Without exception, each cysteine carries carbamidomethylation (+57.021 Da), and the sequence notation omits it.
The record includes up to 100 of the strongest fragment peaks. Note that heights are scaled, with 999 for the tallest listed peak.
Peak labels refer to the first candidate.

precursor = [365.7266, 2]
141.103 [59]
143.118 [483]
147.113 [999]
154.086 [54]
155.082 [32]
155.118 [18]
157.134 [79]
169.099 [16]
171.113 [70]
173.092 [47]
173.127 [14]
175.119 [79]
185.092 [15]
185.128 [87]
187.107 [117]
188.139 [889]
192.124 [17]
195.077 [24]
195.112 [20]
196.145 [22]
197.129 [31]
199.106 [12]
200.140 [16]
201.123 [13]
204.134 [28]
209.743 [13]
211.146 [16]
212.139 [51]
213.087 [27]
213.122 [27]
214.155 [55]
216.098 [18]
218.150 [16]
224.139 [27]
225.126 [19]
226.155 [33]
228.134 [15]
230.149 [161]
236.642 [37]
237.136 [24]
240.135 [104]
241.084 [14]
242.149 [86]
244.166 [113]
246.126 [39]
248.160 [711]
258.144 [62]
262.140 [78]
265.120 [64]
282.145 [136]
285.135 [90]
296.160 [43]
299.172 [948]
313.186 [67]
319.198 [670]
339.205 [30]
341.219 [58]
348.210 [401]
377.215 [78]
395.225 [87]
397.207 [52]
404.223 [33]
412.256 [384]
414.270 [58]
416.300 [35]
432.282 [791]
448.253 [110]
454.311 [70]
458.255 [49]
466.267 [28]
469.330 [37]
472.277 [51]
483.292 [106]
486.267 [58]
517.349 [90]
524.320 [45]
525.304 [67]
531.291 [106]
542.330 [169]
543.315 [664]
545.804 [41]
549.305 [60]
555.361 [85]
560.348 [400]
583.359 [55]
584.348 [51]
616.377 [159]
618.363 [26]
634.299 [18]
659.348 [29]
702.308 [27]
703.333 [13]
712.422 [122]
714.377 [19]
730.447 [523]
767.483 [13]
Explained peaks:
y1: 147.113
y4-NH3++: 187.107
a2: 200.140
b2: 228.134
y2-H2O: 230.149
y2: 248.160
y3: 319.198
b3: 341.219
b4-NH3: 395.225
b4: 412.256
b5-NH3: 466.267
b5: 483.292
precursor: 730.447
Suggested sequence: NLIAATK
Est. probability: 45%
Measured neutral mass: 729.439 Da

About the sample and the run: Sample species: Homo sapiens. Experimental condition: material: laser-microdissected glomeruli (FFPE kidney biopsy); clinical group: C3 glomerulonephritis. Proteins were cut into peptides with trypsin.